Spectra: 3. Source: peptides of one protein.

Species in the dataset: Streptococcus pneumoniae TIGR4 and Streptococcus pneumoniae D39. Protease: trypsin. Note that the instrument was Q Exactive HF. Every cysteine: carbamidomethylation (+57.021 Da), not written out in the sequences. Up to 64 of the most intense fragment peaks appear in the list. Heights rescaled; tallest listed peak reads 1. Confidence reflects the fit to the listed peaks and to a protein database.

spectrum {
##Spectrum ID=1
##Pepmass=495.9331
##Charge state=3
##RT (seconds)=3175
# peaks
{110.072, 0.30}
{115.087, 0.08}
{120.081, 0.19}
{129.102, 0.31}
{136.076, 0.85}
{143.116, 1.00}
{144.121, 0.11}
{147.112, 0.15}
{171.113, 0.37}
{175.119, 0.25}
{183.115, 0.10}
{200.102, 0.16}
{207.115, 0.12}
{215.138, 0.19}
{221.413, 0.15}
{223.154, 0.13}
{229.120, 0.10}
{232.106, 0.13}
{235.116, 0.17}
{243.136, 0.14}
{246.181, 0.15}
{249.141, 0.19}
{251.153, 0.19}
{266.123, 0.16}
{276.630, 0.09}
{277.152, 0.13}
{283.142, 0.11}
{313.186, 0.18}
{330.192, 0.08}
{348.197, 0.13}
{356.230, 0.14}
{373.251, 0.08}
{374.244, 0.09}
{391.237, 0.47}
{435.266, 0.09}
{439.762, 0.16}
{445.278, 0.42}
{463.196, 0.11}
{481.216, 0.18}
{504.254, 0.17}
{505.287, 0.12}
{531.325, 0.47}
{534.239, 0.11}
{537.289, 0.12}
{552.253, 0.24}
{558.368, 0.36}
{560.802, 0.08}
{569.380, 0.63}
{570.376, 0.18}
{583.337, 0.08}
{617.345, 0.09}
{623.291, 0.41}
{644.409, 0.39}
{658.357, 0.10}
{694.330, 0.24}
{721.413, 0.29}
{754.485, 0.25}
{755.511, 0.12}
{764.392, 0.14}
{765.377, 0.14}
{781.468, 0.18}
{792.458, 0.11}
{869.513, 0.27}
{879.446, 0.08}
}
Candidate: HQNTAAAAYLAQVK 0.99
Matched peaks: {"110.072": "H immonium", "129.102": "y1-H2O", "136.076": "Y immonium", "147.112": "y1", "232.106": "b4-H2O++", "246.181": "y2", "266.123": "b2", "276.630": "b5++", "313.186": "int. LAQ", "356.230": "y3-H2O", "374.244": "y3", "445.278": "y4", "463.196": "b4-H2O", "481.216": "b4", "534.239": "b5-H2O", "552.253": "b5", "558.368": "y5", "623.291": "b6", "694.330": "b7", "721.413": "y6", "765.377": "b8", "792.458": "y7"}

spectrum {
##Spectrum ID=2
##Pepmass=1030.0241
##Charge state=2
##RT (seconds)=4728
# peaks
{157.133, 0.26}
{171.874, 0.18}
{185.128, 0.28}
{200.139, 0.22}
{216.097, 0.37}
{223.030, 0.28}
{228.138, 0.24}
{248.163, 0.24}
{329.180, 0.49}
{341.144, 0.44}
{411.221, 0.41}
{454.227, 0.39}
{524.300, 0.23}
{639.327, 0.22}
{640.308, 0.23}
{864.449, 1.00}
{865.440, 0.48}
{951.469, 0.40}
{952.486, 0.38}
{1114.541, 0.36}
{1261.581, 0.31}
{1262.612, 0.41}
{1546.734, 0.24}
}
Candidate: ALTNLGEVFYSPQDIYTK 0.99
Matched peaks: {"157.133": "a2", "185.128": "b2", "216.097": "int. TN", "248.163": "y2", "329.180": "int. LTN", "341.144": "int. PQD", "411.221": "y3", "454.227": "int. PQDI", "524.300": "y4", "639.327": "y5", "864.449": "y7", "951.469": "y8", "1114.541": "y9", "1261.581": "y10", "1546.734": "y13"}

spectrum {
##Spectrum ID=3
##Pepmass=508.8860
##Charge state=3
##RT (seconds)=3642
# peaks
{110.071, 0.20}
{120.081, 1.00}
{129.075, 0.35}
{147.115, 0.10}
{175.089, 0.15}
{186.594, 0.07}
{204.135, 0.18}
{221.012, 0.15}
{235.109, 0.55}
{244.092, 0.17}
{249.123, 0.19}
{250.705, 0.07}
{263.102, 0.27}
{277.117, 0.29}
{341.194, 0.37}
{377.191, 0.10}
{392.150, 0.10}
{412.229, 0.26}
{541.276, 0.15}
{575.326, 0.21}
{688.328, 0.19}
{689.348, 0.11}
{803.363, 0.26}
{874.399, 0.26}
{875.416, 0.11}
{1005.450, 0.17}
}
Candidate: AGDFEMADFEAHGK 0.99
Matched peaks: {"110.071": "H immonium", "120.081": "F immonium", "147.115": "y1", "204.135": "y2", "235.109": "int. DF-CO", "244.092": "b3", "249.123": "int. FE-CO", "263.102": "int. DF", "277.117": "int. FE", "341.194": "y3", "412.229": "y4", "541.276": "y5", "688.328": "y6", "803.363": "y7", "874.399": "y8", "1005.450": "y9"}

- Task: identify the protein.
  Oligoendopeptidase F, putative (SPD_1571, A0A0H2ZPT7, Streptococcus pneumoniae).

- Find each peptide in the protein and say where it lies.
  ALTNLGEVFYSPQDIYTK (153-170), AGDFEMADFEAHGK (173-186), HQNTAAAAYLAQVK (222-235).

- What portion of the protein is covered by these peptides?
  Of 598 residues, they cover 46 (8%).